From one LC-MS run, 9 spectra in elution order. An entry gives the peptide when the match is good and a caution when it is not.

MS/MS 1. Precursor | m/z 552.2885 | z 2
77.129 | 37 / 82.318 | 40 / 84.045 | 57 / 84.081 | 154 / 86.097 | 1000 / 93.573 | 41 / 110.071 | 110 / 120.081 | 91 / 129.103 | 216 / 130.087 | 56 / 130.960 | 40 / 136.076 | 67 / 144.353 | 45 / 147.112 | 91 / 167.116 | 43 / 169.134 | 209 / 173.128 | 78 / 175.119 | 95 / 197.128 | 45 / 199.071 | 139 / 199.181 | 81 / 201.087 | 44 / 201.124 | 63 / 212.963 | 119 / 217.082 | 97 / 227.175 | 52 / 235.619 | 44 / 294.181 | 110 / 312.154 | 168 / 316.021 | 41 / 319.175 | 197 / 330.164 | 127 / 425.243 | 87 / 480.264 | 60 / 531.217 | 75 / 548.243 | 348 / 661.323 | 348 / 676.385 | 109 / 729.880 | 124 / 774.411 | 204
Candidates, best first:
  ESILINN[Deamidated]GSR (prob. 95%)
Ion assignments:
ion	m/z
E-H2O immonium	84.045
L/I immonium	86.097
int. SI-CO	173.128
y1	175.119
b2-H2O	199.071
int. IL-CO	199.181
int. SI	201.124
b2	217.082
int. IL	227.175
b3-H2O	312.154
y3	319.175
b3	330.164
b4-H2O	425.243
y5-NH3	531.217
y5	548.243
y6	661.323
y7	774.411

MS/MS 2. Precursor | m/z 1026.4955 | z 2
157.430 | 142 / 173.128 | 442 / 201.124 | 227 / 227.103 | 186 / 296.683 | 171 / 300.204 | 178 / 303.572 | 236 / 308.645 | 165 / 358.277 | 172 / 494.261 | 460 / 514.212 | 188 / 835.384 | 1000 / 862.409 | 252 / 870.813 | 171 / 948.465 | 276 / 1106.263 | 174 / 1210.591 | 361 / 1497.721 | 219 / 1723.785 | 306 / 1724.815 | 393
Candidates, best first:
  SLQPETGEYVLPDEPYSK (prob. 90%)
Ion assignments:
ion	m/z
a2	173.128
b2	201.124
int. PE	227.103
y4	494.261
int. PETGE	514.212
y7	835.384
y15²⁺	862.409
y8	948.465
y10	1210.591
y13	1497.721
y15	1723.785

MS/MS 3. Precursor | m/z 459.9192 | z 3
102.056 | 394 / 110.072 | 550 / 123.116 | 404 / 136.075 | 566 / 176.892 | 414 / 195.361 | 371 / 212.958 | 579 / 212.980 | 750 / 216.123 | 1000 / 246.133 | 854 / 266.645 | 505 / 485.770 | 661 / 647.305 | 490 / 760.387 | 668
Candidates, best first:
  M[Oxidation]KKLTLDIN[Deamidated]ER (prob. 30%)
Ion assignments:
ion	m/z
E immonium	102.056
y4²⁺	266.645
y5	647.305
y6	760.387

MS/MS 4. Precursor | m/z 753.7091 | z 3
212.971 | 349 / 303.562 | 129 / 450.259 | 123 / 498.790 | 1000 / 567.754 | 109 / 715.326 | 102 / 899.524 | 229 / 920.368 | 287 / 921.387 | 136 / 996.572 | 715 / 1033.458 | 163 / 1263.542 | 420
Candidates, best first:
  VW[Dioxidation]SRDEDITEPPSILAAAEK (prob. 35%)
Ion assignments:
ion	m/z
y9²⁺	450.259
y10²⁺	498.790
b9²⁺	567.754
y9	899.524
b7	920.368
y10	996.572
b8	1033.458
b10	1263.542

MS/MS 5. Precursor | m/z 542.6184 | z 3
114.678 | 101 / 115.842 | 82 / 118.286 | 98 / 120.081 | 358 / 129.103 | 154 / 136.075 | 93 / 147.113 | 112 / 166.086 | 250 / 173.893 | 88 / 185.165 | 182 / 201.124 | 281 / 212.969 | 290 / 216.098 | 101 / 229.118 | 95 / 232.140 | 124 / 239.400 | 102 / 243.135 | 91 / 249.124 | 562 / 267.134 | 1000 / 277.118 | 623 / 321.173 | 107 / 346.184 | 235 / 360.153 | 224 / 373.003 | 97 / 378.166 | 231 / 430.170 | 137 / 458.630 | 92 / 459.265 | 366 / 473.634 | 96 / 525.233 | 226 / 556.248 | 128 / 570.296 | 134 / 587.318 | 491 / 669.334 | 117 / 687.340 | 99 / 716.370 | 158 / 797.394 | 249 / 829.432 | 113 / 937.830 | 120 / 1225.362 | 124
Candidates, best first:
  N[Deamidated]GVHFLQLEQINGR (prob. 95%)
Ion assignments:
ion	m/z
F immonium	120.081
y2	232.140
y3	346.184
y4	459.265
b5	556.248
y5-NH3	570.296
y5	587.318
b6	669.334
y6	716.370
b7	797.394

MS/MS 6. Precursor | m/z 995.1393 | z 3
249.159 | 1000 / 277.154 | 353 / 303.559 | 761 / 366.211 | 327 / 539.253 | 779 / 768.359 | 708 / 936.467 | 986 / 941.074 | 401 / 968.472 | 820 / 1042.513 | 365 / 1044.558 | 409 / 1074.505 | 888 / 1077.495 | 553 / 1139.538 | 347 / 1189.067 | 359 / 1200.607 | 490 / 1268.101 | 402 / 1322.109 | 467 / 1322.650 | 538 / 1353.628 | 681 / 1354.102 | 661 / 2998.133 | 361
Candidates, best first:
  YLGDASVEPDPLRM[Oxidation]PTFPPDYGFPER as its M+1 isotope (prob. 55%)
Ion assignments:
ion	m/z
a2	249.159
b2	277.154
y9²⁺	539.253
y6	768.359
y16-CH4SO²⁺	936.467
y16²⁺	968.472
y18-CH4SO²⁺	1042.513
y18²⁺	1074.505
y9	1077.495
y24²⁺	1353.628

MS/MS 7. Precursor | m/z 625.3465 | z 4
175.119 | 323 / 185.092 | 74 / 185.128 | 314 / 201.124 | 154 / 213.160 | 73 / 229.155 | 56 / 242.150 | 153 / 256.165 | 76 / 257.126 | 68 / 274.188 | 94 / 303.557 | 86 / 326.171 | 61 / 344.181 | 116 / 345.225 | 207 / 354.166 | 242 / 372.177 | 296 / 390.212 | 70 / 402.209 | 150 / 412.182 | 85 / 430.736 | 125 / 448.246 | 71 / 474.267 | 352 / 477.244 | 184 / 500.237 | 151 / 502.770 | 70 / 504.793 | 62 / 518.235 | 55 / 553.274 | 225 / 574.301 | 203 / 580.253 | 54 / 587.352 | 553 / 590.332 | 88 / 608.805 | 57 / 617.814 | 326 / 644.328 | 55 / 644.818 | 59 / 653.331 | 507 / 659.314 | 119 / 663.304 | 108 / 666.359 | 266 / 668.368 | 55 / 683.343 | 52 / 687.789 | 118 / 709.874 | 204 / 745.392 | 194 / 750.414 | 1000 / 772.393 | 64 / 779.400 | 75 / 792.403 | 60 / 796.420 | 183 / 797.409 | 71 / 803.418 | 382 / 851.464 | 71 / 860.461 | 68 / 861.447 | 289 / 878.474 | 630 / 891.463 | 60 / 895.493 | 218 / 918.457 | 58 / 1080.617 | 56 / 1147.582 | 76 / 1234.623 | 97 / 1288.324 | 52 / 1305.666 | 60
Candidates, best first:
  LALSPDAQVLALASGSSIHLYNTR as its M+1 isotope (prob. 90%)
Ion assignments:
ion	m/z
y1	175.119
int. SP	185.092
b2	185.128
int. LS	201.124
int. VL	213.160
int. ALA	256.165
y3	390.212
y6²⁺	402.209
int. PDAQ	412.182
y4	553.274
y10²⁺	574.301
y11-H2O²⁺	608.805
y11²⁺	617.814
y12-H2O²⁺	644.328
y12-NH3²⁺	644.818
y12²⁺	653.331
y5	666.359
b7	668.368
y13²⁺	709.874
y14²⁺	745.392
b8-NH3	779.400
b8	796.420
y6	803.418
y16²⁺	851.464
b9-NH3	878.474
b9	895.493
y10	1147.582
y11	1234.623
y12	1305.666

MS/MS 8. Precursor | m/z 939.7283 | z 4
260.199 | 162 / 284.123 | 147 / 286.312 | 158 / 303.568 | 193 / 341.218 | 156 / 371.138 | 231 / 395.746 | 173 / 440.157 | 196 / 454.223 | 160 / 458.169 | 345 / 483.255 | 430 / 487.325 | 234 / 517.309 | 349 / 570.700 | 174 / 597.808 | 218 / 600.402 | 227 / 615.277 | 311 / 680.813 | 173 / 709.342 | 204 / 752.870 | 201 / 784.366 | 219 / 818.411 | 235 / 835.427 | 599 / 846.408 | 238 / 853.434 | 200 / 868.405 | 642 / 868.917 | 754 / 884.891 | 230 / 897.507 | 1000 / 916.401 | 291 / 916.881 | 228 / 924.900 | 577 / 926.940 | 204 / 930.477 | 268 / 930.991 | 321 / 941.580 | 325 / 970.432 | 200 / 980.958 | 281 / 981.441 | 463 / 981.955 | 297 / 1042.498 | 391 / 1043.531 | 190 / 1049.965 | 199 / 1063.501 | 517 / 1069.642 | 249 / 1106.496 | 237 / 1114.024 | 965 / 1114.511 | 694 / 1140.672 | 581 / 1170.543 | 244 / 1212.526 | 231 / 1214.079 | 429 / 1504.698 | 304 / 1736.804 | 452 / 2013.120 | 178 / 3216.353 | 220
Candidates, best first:
  APISNPGM[Oxidation]GEAGNFGGNNFIPAN[Deamidated]GLTVAQNQVLNLIK as its M+1 isotope (prob. 90%)
Ion assignments:
ion	m/z
y2	260.199
int. PAN[Deamidated]	284.123
int. QVL	341.218
b5	483.255
y4	487.325
y5	600.402
b8	784.366
y17²⁺	897.507
y8	941.580
b10	970.432
y9	1069.642
y10	1140.672
b13	1212.526

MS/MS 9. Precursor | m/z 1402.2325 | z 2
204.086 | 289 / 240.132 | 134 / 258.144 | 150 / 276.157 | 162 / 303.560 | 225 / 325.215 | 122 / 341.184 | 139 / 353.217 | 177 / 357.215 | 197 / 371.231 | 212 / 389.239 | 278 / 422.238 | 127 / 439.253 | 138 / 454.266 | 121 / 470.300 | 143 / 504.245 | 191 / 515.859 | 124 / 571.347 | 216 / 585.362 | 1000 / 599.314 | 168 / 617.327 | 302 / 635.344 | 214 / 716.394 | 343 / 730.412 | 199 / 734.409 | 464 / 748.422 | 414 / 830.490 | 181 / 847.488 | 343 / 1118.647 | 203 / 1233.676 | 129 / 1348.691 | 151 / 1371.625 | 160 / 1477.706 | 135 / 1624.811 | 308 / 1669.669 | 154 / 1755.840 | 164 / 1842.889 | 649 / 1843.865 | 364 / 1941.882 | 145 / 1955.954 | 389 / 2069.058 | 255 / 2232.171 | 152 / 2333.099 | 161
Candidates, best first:
  VISAVTYIISMFEDDKELYPVIEK as its M+1 isotope (prob. 99%)
Ion assignments:
ion	m/z
y2-H2O	258.144
y2	276.157
b4-H2O	353.217
b4	371.231
y3	389.239
int. PVIE	439.253
b5	470.300
b6	571.347
y5	585.362
b7-H2O	716.394
y6-H2O	730.412
b7	734.409
y6	748.422
b8	847.488
y9	1118.647
y10	1233.676
y11	1348.691
y13	1624.811
y14	1755.840
y15	1842.889
y16	1955.954
y17	2069.058

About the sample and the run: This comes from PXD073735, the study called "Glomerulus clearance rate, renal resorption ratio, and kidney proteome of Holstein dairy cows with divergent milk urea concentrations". The sample was sourced from Bos taurus. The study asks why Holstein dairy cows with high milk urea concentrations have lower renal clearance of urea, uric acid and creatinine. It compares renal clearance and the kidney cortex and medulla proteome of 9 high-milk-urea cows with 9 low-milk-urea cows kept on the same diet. The digest was prepared with trypsin. The measurements were made on Q Exactive HF.